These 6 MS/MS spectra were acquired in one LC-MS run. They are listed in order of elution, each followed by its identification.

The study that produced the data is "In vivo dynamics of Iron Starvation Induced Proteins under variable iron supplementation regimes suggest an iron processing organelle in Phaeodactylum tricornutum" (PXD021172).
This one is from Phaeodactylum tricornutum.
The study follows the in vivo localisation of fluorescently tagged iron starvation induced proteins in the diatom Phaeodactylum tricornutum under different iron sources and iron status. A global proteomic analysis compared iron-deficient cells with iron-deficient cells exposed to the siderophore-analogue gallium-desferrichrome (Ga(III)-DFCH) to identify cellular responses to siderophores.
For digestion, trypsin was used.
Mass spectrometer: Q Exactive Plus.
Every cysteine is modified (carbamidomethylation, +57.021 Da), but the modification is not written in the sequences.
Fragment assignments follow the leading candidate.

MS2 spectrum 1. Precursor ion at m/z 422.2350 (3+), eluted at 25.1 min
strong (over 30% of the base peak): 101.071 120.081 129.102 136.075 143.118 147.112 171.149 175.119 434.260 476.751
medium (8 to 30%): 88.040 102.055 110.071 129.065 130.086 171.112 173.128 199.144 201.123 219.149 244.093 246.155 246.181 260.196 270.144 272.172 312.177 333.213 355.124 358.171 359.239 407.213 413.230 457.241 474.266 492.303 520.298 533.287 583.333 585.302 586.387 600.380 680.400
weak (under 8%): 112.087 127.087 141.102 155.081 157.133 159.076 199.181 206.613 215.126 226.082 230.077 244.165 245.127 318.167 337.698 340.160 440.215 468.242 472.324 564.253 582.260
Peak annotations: 88.040 -> immonium D | 101.071 -> immonium Q | 120.081 -> immonium F | 129.102 -> y1-H2O | 130.086 -> y1-NH3 | 147.112 -> y1 | 246.181 -> y2 | 333.213 -> y3 | 340.160 -> b3-H2O | 358.171 -> b3 | 407.213 -> b7-H2O++ | 434.260 -> y4 | 440.215 -> b4-NH3 | 457.241 -> b4 | 585.302 -> b5 | 680.400 -> y6
Match: KNDVQFVTSVK (very strong)
Elemental formula: C56H93N15O18; Theoretical neutral mass: 1263.6823 Da; Cleavages seen: 7 of 10; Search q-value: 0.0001; From protein: Mechanosensitive ion channel MscS domain-containing protein (PTTT1_LOCUS48479, A0A8J9XC54); Measured neutral mass: 1263.683 Da

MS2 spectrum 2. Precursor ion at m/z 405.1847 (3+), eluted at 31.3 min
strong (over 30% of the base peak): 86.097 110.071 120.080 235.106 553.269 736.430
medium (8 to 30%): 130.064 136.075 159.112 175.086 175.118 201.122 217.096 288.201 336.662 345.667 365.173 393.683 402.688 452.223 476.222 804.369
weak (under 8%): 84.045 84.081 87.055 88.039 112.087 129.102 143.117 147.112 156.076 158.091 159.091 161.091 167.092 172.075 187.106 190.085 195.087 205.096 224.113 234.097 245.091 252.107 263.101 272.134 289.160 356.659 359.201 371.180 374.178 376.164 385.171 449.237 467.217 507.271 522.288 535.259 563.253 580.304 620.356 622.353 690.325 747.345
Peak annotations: 87.055 -> immonium N | 88.039 -> a1 | 110.071 -> immonium H | 112.087 -> immonium R-NH3 | 120.080 -> immonium F | 136.075 -> immonium Y | 158.091 -> y1-NH3 | 167.092 -> int GH-CO | 175.118 -> y1 | 195.087 -> int GH | 205.096 -> int FG | 235.106 -> a2 | 245.091 -> b2-H2O | 252.107 -> int GGH | 263.101 -> b2 | 272.134 -> y2-NH3 | 289.160 -> y2 | 336.662 -> y5-H2O++ | 345.667 -> y5++ | 365.173 -> y6-H2O++ | 374.178 -> y6++ | 393.683 -> y7-H2O++ | 402.688 -> y7++ | 452.223 -> y3 | 467.217 -> y8-H2O++ | 476.222 -> y8++ | 535.259 -> y4-H2O | 553.269 -> y4 | 690.325 -> y5 | 747.345 -> y6 | 804.369 -> y7
Match: DFFGGHTYNR (very strong)
Elemental formula: C55H72N16O16; Theoretical neutral mass: 1212.5312 Da; Cleavages seen: 8 of 9; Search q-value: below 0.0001; From protein: 6-phosphogluconate dehydrogenase, decarboxylating (PTTT1_LOCUS53781, A0A8J9TGI3); Measured neutral mass: 1212.532 Da

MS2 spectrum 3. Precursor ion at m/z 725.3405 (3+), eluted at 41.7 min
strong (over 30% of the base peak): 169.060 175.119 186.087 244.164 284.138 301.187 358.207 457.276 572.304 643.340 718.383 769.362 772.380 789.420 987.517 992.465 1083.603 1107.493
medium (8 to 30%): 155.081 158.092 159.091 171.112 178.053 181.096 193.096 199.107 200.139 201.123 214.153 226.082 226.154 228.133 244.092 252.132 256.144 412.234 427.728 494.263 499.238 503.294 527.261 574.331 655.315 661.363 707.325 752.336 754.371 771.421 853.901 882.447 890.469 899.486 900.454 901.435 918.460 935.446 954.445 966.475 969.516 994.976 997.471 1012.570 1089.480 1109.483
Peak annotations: 155.081 -> int GP | 158.092 -> a2 | 159.091 -> immonium W | 169.060 -> b2-NH3 | 186.087 -> b2 | 200.139 -> int NI-CO | 226.154 -> y2-H2O | 228.133 -> int NI | 244.092 -> int DQ | 244.164 -> y2 | 256.144 -> int PW-CO | 284.138 -> int PW | 301.187 -> y3 | 358.207 -> y4 | 412.234 -> int PWK | 457.276 -> y5 | 527.261 -> int PWKD | 572.304 -> y6 | 643.340 -> y7 | 655.315 -> int PWKDQ | 754.371 -> y8-H2O | 769.362 -> int PWKDQN | 772.380 -> y8 | 935.446 -> y9 | 954.445 -> b8 | 992.465 -> y10 | 994.976 -> y18++ | 1089.480 -> y11-H2O | 1107.493 -> y11
Match: ANPWKDQNIDGYEADVGGPK (very strong)
Elemental formula: C95H140N26O33; Theoretical neutral mass: 2173.0076 Da; Cleavages seen: 12 of 19; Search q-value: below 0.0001; From protein: Uncharacterized protein (PHATRDRAFT_44725, B7FVF0); Measured neutral mass: 2173.000 Da

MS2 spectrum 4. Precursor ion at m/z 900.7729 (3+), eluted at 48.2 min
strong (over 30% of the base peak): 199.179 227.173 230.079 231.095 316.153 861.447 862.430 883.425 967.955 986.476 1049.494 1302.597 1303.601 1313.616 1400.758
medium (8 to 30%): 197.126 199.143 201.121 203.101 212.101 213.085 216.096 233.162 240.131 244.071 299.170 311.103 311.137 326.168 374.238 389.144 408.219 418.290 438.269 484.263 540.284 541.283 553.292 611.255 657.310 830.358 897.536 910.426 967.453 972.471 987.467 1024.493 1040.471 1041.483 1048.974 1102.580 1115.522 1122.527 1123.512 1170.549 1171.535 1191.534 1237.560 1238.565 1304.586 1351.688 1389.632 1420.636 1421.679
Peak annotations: 199.179 -> a2 | 227.173 -> b2 | 438.269 -> y3 | 553.292 -> y4 | 910.426 -> y7 | 967.453 -> y16++ | 1040.471 -> y17-NH3++ | 1041.483 -> y8 | 1048.974 -> y17++ | 1122.527 -> y18++ | 1123.512 -> b19-NH3++ | 1237.560 -> y20++ | 1420.636 -> y11
Match: LLTEFYGTNIQHIEMGYHDYKK (strong)
Elemental formula: C124H182N30O36S; Theoretical neutral mass: 2699.3054 Da; Cleavages seen: 9 of 21; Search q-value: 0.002; From protein: NmrA-like domain-containing protein (PHATRDRAFT_49151, B7G9N5); Measured neutral mass: 2699.297 Da

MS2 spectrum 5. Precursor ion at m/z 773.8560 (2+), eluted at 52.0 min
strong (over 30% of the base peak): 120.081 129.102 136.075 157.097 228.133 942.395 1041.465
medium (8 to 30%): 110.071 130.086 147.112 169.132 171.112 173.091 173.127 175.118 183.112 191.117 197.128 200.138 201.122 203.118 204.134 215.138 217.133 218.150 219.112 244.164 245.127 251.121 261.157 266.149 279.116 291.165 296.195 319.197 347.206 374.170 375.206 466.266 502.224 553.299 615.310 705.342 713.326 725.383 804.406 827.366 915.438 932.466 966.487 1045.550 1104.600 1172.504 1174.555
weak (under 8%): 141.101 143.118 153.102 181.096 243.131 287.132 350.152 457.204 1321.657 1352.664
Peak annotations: 120.081 -> immonium F | 129.102 -> a2 | 130.086 -> y1-NH3 | 143.118 -> int VA-CO | 147.112 -> y1 | 157.097 -> b2 | 171.112 -> int VA | 173.091 -> int TA | 191.117 -> int AF-CO | 200.138 -> a3 | 201.122 -> y2-NH3 | 218.150 -> y2 | 219.112 -> int AF | 228.133 -> b3 | 251.121 -> int FM-CO | 279.116 -> int FM | 319.197 -> y3 | 350.152 -> int AFM | 466.266 -> y4 | 553.299 -> y5 | 713.326 -> y6 | 827.366 -> y7 | 942.395 -> y8 | 1041.465 -> y9 | 1172.504 -> y10
Match: GVAFMVDNCSFTAK (very strong)
Elemental formula: C67H103N17O21S2; Theoretical neutral mass: 1545.6956 Da; Cleavages seen: 12 of 13; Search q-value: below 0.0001; Measured neutral mass: 1545.697 Da

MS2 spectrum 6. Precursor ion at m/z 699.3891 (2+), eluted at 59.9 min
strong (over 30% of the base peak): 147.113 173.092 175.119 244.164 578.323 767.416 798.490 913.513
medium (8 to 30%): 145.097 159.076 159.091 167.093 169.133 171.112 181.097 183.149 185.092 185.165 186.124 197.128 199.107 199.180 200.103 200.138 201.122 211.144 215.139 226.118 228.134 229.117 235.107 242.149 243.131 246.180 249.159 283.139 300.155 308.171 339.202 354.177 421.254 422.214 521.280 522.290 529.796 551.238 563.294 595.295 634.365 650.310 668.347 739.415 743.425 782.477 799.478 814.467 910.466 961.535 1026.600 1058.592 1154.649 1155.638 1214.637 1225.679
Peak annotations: 147.113 -> y1 | 215.139 -> a2 | 243.131 -> b2 | 246.180 -> y2 | 521.280 -> y10-NH3++ | 529.796 -> y10++ | 578.323 -> y11++ | 743.425 -> y7 | 814.467 -> y8 | 961.535 -> y9 | 1058.592 -> y10 | 1155.638 -> y11
Match: ELPPFAPELSAVK (very strong)
Elemental formula: C66H104N14O19; Theoretical neutral mass: 1396.7602 Da; Cleavages seen: 7 of 12; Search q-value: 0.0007; From protein: Uncharacterized protein (PTTT1_LOCUS31991, A0A8J9TQY4); Measured neutral mass: 1396.764 Da